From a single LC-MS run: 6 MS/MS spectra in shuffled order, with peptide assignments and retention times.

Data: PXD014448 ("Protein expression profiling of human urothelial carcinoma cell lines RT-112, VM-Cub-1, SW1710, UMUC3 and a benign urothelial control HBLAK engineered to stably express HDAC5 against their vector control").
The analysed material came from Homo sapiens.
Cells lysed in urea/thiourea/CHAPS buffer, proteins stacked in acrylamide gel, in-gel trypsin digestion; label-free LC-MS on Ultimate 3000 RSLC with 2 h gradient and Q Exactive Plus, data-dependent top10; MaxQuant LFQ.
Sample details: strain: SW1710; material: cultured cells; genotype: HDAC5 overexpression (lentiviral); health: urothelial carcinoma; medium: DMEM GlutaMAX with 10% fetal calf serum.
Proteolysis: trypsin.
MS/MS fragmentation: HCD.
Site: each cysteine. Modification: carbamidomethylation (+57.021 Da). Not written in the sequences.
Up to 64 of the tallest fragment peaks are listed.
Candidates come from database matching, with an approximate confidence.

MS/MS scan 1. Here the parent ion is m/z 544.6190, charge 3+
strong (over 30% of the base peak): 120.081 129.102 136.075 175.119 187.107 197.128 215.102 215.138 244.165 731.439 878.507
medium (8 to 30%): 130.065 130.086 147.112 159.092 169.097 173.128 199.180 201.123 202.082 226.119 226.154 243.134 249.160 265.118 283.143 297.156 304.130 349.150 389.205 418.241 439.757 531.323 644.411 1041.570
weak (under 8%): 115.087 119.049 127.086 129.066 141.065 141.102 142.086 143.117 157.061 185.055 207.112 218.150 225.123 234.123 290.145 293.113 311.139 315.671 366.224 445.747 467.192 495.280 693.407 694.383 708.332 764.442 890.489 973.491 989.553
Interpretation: ELSNFYFSIIKDR (0.99)
Fragment annotation: imm. F = 120.08, imm. Y = 136.08, y1 = 175.12, a2 = 215.14, b2-H2O = 225.12, b2 = 243.13, y2 = 290.15, int(SNF) = 349.15, y6^2 = 366.22, y3 = 418.24, y7^2 = 439.76, y4 = 531.32, y5 = 644.41, y6 = 731.44, y7 = 878.51, y8 = 1041.57
RT: 83.6 min

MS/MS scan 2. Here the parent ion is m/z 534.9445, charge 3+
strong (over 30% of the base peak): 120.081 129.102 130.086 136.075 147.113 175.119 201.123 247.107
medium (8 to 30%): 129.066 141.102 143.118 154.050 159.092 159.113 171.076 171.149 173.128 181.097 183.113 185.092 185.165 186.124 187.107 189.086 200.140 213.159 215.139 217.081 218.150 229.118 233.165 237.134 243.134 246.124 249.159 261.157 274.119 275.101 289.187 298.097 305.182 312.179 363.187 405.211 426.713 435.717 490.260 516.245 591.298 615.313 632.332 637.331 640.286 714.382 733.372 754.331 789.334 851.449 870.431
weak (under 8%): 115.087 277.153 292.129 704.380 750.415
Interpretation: HCLSAANVIFGQTGK (0.90); alternatively QYELVVHTDIDAAK picked at isotope +1 (0.05)
More than one sequence is compatible with the scan.
Fragment annotation (top candidate): imm. F = 120.08, y1-H2O = 129.10, y1-NH3 = 130.09, y1 = 147.11, y2-H2O = 186.12, y2-NH3 = 187.11, b2 = 298.10, y3 = 305.18, y5 = 490.26, y6 = 637.33, b6 = 640.29, y14^2 = 733.37, y7 = 750.42, b7 = 754.33
RT: 41.0 min

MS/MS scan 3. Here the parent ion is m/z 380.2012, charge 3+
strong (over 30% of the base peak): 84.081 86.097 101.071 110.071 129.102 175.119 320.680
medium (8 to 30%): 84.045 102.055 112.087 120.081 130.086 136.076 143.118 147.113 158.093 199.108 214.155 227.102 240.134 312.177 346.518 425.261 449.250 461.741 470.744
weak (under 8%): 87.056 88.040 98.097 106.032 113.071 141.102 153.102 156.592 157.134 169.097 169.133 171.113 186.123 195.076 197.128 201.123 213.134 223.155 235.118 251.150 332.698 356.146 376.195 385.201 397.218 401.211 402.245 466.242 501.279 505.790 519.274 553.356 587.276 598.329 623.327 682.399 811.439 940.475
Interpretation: TPEEEKLHR (0.99)
Fragment annotation: imm. E-H2O = 84.05, imm. K-NH3 = 84.08, imm. L/I = 86.10, imm. E = 102.06, imm. H = 110.07, imm. R-NH3 = 112.09, y2^2 = 156.59, y1-NH3 = 158.09, a2 = 171.11, y1 = 175.12, b2 = 199.11, y3^2 = 213.13, y2 = 312.18, y5-H2O^2 = 332.70, y8^3 = 346.52, int(PEE) = 356.15, y6-H2O^2 = 397.22, y3 = 425.26, y7-H2O^2 = 461.74, y7^2 = 470.74, y8^2 = 519.27, y4 = 553.36, y5 = 682.40, y6 = 811.44, y7 = 940.48
RT: 17.2 min

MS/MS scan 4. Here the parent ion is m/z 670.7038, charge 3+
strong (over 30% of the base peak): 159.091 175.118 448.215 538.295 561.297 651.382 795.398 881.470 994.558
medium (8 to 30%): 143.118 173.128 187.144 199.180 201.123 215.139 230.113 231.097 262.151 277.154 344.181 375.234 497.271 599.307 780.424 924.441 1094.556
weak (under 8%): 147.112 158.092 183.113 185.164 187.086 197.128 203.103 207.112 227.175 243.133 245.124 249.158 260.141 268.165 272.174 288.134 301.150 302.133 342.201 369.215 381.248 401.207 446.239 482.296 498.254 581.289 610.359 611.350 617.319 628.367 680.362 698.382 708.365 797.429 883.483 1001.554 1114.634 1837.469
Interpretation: TQATLLTTWLTELYLSR (0.99)
Fragment annotation: y1-NH3 = 158.09, imm. W = 159.09, int(LS-CO) = 173.13, y1 = 175.12, int(LS-H2O) = 183.11, int(TL-CO) = 187.14, int(TL-H2O) = 197.13, int(LL-CO) = 199.18, int(LS) = 201.12, int(TT) = 203.10, int(TL) = 215.14, int(LL) = 227.18, b2 = 230.11, int(TE) = 231.10, int(EL) = 243.13, y2-NH3 = 245.12, int(LY-CO) = 249.16, int(TW-CO) = 260.14, y2 = 262.15, int(LY) = 277.15, int(TW) = 288.13, b3 = 301.15, int(LTE) = 344.18, y3 = 375.23, b5-H2O = 497.27, b5-NH3 = 498.25, y4 = 538.30, b6-H2O = 610.36, b6 = 628.37, y5 = 651.38, y6 = 780.42, y7 = 881.47, y8 = 994.56
RT: 126.8 min

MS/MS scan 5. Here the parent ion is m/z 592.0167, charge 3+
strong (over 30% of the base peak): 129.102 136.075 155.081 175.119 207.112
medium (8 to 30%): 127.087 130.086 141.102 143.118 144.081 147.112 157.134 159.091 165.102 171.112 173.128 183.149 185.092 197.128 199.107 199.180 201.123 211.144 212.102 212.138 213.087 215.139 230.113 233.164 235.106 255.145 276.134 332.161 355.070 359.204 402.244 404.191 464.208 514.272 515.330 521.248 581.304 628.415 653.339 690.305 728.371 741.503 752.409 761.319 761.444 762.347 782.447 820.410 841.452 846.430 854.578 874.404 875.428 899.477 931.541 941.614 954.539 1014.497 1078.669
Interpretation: LPTGAQQHSILLLLNR (0.99)
Fragment annotation: y1 = 175.12, a2 = 183.15, b2 = 211.14, y3 = 402.24, y4 = 515.33, y5 = 628.42, y6 = 741.50, y14^2 = 782.45, y7 = 854.58, y8 = 941.61, y9 = 1078.67
Likely co-fragmented peptide: QTLLFSATFR/2 at m/z 592.33, with b2 = 230.11, y5 = 581.30, y6 = 728.37, y7 = 841.45, y8 = 954.54
RT: 71.0 min

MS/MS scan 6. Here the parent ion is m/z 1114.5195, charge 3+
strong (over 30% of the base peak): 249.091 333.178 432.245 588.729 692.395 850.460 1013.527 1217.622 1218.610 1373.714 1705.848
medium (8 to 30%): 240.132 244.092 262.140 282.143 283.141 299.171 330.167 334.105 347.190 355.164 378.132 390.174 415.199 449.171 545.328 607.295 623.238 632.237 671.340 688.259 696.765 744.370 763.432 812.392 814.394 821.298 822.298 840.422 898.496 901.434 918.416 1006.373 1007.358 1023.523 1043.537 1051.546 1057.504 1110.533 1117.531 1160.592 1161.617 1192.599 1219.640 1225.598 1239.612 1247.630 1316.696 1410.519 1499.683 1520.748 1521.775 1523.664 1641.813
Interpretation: M(ox)TEAQEDGQSTSELIGQFGVGFYSAFLVADK (0.99)
Fragment annotation: b2 = 249.09, y2 = 262.14, int(IGQ) = 299.17, int(SEL) = 330.17, y3 = 333.18, b3 = 378.13, int(GQFG) = 390.17, y4 = 432.25, b4 = 449.17, y5 = 545.33, b6-H2O = 688.26, y6 = 692.40, y7 = 763.43, b7 = 821.30, b7 13C = 822.30, y8 = 850.46, b9 = 1006.37, y9 = 1013.53, y10 = 1160.59, y11 = 1217.62, y12 = 1316.70, y13 = 1373.71, b13 = 1410.52, y16 = 1705.85
RT: 126.4 min